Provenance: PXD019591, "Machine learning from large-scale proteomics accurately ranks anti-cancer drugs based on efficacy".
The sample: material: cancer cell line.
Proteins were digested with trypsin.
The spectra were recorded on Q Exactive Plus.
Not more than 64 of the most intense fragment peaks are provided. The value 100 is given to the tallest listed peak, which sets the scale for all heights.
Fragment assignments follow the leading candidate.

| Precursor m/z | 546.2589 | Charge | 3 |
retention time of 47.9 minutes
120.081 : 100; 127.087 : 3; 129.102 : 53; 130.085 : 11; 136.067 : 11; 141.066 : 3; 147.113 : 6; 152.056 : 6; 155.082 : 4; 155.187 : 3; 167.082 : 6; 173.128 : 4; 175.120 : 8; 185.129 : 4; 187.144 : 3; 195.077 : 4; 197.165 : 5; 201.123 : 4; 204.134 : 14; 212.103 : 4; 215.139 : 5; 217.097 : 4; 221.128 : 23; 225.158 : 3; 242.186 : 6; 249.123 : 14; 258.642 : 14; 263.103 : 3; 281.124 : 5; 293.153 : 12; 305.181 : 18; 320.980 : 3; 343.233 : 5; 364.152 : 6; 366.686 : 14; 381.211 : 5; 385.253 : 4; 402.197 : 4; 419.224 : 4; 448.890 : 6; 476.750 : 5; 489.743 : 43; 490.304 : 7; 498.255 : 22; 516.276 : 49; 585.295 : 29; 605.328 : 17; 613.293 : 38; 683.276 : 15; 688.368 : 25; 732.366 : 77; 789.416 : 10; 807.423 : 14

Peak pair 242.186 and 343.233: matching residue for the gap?
The peaks are 101.047 apart, matching threonine (T) with residue mass 101.048.

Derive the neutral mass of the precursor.
Evaluating 3 × (m/z − 1.00728) gives 1635.755 Da.

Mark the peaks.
{"147.113": "y1 +K", "204.134": "y2 +G", "305.181": "y3 +T", "419.224": "y4 +N", "516.276": "y5 +P", "258.642": "y5^2+", "683.276": "y6 +S[+79.9663]", "242.186": "b2 +KL", "343.233": "b3 +T", "490.304": "b4 +F", "605.328": "b5 +D", "807.423": "b7 +TT", "129.102": "y1-H2O", "130.085": "y1-NH3", "402.197": "y4-NH3", "585.295": "y6-H3PO4", "293.153": "y6-H3PO4^2+", "732.366": "y7-H3PO4", "366.686": "y7-H3PO4^2+", "225.158": "b2-NH3", "688.368": "b6-H2O", "789.416": "b7-H2O", "187.144": "int. LT-CO", "212.103": "int. PN", "215.139": "int. LT", "221.128": "int. TF-CO", "249.123": "int. TF", "263.103": "int. FD", "364.152": "int. TFD", "120.081": "immonium F"}

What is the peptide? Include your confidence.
{"KLTFDTTFS[+79.9663]PNTGK": "99%"}

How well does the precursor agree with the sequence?
The error is +0.2 ppm relative to the theoretical m/z of 546.2588.

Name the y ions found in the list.
y1, y2, y3, y4, y5 and y6.

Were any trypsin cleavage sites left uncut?
1; cleavage was missed after K1.